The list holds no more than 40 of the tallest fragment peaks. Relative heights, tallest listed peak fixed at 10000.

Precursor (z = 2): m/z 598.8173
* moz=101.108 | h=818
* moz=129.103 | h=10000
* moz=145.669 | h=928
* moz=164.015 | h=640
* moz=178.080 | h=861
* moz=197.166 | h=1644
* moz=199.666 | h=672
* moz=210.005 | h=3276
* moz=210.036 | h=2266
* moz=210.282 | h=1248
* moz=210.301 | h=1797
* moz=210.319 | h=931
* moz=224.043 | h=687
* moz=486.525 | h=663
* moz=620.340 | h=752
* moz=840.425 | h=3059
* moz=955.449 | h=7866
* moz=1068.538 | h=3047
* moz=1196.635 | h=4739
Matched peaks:
620.340,y6
840.425,y8
955.449,y9
1068.538,y10
101.108,a1
1196.635,prec
Candidate peptides:
#1 KIDGYTSVGTR 0.90
Chemical formula: C51H85N15O18
Mass error: +0.3 ppm
Share of listed intensity explained: 44%
From protein: Putative ABC transporter substrate-binding lipoprotein YhfQ (yhfQ, C0SP94)
Location: 90-100
Taxon: Bacillus subtilis

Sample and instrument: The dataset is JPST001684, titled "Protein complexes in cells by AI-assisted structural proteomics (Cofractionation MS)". The sample was taken from Bacillus subtilis subsp. subtilis str. 168. Sample details: strain: 168. Digestion: trypsin. Mass spectrometer: Q Exactive.